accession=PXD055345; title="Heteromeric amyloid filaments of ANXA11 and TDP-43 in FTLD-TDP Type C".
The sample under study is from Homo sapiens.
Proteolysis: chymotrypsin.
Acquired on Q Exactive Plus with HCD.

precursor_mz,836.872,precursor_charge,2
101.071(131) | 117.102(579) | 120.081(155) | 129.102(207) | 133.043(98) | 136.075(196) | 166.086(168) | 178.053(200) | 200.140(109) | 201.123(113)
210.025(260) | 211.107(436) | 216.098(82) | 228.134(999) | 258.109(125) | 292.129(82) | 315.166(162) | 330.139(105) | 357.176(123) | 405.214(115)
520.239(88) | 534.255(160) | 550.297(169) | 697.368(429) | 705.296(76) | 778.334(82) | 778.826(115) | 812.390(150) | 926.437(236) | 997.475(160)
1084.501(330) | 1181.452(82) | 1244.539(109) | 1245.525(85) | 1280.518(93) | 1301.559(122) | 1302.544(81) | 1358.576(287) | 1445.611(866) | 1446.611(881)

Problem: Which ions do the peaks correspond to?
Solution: 101.071 immonium Q, 120.081 immonium F, 133.043 immonium C(cam), 166.086 y1, 200.140 a2, 211.107 b2-NH3, 216.098 int(QS), 228.134 b2, 315.166 b3, 330.139 int(QSGG), 550.297 y4, 697.368 y5, 778.334 y14-H2O++, 778.826 y14-NH3++, 812.390 y6, 926.437 y7, 997.475 y8, 1084.501 y9, 1244.539 y10, 1301.559 y11, 1358.576 y12, 1445.611 y13, 1446.611 y13 isotope

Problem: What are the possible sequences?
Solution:
  VQSGGC[+57.0215]SANDFREVF - 0.99

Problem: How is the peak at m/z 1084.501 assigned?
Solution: The identity of the m/z 1084.501 peak is y9: the last 9 residues (SANDFREVF), charge 1+.

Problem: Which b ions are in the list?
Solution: b2 and b3.

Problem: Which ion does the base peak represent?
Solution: You are looking at b2 at m/z 228.134, which corresponds to the first 2 residues (VQ), charge 1+.